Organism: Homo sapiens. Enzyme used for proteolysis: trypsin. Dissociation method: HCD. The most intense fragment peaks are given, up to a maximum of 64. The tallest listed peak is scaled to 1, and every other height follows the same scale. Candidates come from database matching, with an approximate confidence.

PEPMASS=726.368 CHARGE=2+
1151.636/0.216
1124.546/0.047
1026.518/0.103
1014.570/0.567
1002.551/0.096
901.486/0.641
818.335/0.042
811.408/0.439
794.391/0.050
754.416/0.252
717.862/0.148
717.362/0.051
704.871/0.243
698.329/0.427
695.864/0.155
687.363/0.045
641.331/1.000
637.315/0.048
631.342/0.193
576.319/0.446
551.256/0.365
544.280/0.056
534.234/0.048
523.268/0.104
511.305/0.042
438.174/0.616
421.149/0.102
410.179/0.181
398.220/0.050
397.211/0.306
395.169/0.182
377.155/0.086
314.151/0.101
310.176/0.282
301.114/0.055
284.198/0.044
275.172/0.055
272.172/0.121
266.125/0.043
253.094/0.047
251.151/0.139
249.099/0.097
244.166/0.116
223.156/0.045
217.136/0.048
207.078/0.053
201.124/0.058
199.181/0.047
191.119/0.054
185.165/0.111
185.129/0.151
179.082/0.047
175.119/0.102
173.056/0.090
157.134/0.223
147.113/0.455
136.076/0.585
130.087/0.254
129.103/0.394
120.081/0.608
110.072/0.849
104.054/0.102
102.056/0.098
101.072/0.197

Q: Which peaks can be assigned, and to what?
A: Imm-Q (101.072) | Imm-E (102.056) | Imm-H (110.072) | Imm-F (120.081) | y1-H2O (129.103) | y1-NH3 (130.087) | Imm-Y (136.076) | y1 (147.113) | b1 (173.056) | int(HL-CO) (223.156) | int(HL) (251.151) | int(QH) (266.125) | b2 (301.114) | y2 (310.176) | y3 (397.211) | int(HLF) (398.220) | a3 (410.179) | b3-NH3 (421.149) | b3 (438.174) | int(HLFL) (511.305) | a4 (523.268) | b4-NH3 (534.234) | y4 (544.280) | b4 (551.256) | y9²⁺ (576.319) | y10-H2O²⁺ (631.342) | y5 (641.331) | b5 (698.329) | prec-H2O²⁺ (717.362) | prec-NH3²⁺ (717.862) | y6 (754.416) | b6-NH3 (794.391) | b6 (811.408) | y7 (901.486) | y8 (1014.570) | b9-H2O (1124.546) | y9 (1151.636)

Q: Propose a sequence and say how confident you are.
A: [Carbamyl]-EQHLFLPFSYK
Estimated confidence: high, 99%
Close rivals: nothing close

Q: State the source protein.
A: Apolipoprotein B-100 (APOB, P04114), residues 263 to 273.

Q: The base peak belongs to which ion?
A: The peak at m/z 641.331 comes from y5, that is, the last 5 residues (PFSYK), charge 1+.

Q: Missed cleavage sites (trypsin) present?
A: There are none.